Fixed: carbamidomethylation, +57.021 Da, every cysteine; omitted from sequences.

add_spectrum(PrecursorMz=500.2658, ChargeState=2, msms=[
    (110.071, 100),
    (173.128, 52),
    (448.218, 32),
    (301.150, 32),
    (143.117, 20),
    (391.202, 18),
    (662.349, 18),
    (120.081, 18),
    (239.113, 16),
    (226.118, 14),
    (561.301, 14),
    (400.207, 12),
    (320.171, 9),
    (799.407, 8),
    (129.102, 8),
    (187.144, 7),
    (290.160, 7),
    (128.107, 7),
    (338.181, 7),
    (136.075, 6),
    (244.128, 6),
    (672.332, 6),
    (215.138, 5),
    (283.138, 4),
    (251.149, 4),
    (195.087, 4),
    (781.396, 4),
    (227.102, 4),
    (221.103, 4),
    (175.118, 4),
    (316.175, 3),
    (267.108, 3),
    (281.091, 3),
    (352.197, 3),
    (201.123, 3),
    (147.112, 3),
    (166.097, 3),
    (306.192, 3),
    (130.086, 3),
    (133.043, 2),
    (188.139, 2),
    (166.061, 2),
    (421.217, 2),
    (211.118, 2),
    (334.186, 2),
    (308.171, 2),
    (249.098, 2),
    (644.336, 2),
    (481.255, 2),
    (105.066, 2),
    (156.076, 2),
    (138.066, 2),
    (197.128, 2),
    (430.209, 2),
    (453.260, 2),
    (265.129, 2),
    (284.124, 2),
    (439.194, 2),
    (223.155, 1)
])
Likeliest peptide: SIHTLFGD(-h2o)K 0.45; SLHTLFGD(-h2o)K 0.45
Precursor neutral mass: 998.517 Da
Peak assignments (first sequence): 147.11 y1+ | 244.13 y2+ | 301.15 y3+ | 448.22 y4+ | 561.30 y5+ | 662.35 y6+ | 799.41 y7+ | 400.21 y7++ | 201.12 b2+ | 338.18 b3+ | 129.10 y1-H2O+ | 130.09 y1-NH3+ | 226.12 y2-H2O+ | 227.10 y2-NH3+ | 283.14 y3-H2O+ | 284.12 y3-NH3+ | 430.21 y4-H2O+ | 644.34 y6-H2O+ | 781.40 y7-H2O+ | 391.20 y7-H2O++ | 320.17 b3-H2O+ | 421.22 b4-H2O+ | 173.13 a2+ | 187.14 int. TL-CO | 197.13 int. TL-H2O | 211.12 int. HT-CO | 215.14 int. TL | 221.10 int. HT-H2O | 223.16 int. IH-CO | 239.11 int. HT | 251.15 int. IH | 334.19 int. IHT-H2O | 352.20 int. IHT | 110.07 immonium H | 120.08 immonium F

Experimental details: Species of origin: Rattus norvegicus. Enzyme used for proteolysis: trypsin.